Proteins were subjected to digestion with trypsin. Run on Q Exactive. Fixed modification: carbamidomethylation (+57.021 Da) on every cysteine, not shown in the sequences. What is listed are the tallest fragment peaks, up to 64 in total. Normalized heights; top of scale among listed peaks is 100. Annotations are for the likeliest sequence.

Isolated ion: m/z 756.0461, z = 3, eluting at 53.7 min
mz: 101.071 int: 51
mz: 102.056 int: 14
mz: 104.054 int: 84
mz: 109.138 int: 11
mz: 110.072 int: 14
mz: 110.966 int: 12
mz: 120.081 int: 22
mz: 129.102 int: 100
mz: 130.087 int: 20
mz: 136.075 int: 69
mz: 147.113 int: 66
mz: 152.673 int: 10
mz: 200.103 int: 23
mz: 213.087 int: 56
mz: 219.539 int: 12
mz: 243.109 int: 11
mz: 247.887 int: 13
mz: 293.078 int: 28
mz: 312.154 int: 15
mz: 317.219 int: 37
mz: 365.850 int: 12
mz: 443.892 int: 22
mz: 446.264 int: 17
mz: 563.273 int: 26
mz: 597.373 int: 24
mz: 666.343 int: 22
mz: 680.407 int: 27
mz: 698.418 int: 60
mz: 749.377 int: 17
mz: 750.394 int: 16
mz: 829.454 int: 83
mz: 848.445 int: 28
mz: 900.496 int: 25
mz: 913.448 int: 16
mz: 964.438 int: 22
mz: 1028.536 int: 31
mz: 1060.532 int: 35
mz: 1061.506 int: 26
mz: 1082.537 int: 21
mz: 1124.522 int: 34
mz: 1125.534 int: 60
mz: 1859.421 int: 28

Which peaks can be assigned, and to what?
147.113 [y1 +K]; 317.219 [y3 +GI]; 446.264 [y4 +E]; 666.343 [y6 +GY]; 1124.522 [y10]; 597.373 [b6]; 698.418 [b7 +T]; 829.454 [b8 +M]; 900.496 [b9 +A]; 1028.536 [b10 +Q]; 1060.532 [b20^2]; 129.102 [y1-H2O]; 130.087 [y1-NH3]; 749.377 [y7-CH4SO]; 848.445 [y8-CH4SO]; 680.407 [b7-H2O]; 200.103 [int AQ]; 213.087 [int PD]; 243.109 [int QN]; 312.154 [int PDV]; 101.071 [immonium Q]; 102.056 [immonium E]; 104.054 [immonium M]; 136.075 [immonium Y]

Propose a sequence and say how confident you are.
KGNLLATMAQNPDVM[Oxidation]GYEGIK
P(correct): 0.99

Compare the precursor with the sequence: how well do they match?
The theoretical value, m/z 756.0451, yields a relative error of +1.4 ppm.

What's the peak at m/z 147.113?
m/z 147.113 is y1: the last residue (K), charge 1+.